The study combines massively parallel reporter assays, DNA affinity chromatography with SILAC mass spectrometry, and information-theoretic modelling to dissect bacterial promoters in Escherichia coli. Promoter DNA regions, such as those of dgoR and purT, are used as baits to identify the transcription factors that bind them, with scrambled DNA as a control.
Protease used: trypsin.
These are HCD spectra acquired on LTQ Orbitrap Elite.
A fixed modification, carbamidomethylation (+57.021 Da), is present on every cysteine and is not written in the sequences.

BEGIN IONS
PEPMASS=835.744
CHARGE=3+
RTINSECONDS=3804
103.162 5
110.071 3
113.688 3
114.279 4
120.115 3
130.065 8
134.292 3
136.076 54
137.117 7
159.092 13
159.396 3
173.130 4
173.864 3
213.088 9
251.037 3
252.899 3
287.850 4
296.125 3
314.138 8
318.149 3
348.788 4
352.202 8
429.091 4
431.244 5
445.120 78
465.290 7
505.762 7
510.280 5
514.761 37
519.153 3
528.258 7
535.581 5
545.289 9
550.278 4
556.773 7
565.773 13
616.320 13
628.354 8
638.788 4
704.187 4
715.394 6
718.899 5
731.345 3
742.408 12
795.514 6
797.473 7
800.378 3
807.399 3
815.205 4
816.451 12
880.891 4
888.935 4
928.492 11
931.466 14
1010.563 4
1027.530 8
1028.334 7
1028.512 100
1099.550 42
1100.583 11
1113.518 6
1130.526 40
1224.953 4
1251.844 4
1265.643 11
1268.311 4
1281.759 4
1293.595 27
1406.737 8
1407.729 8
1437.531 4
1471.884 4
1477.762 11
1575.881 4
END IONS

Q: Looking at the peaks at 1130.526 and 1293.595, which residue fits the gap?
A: The spacing of 163.069 matches tyrosine (Y), whose residue mass is 163.063.

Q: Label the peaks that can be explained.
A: 431.244 -> y3+; 545.289 -> y4+; 616.320 -> y5+; 715.394 -> y6+; 816.451 -> y7+; 931.466 -> y8+; 1028.512 -> y9+; 514.761 -> y9++; 1099.550 -> y10+; 550.278 -> y10++; 352.202 -> b3+; 465.290 -> b4+; 628.354 -> b5+; 1130.526 -> b9+; 565.773 -> b9++; 1293.595 -> b10+; 137.117 -> y1-H2O+; 528.258 -> y4-NH3+; 505.762 -> y9-H2O++; 1113.518 -> b9-NH3+; 556.773 -> b9-H2O++; 638.788 -> b10-NH3++; 213.088 -> internal-PD; 296.125 -> internal-PDT-H2O; 314.138 -> internal-PDT; 110.071 -> imm. H; 136.076 -> imm. Y; 159.092 -> imm. W

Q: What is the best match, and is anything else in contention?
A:
1. TLHIYNWSDYIAPDTVANFEK(+8.01) - 0.99

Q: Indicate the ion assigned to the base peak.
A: The signal at m/z 1028.512 is annotated y9+: the last 9 residues (PDTVANFEK), charge 1+.

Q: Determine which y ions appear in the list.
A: y3, y4, y5, y6, y7, y8, y9 and y10.

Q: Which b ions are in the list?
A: b3, b4, b5, b9 and b10.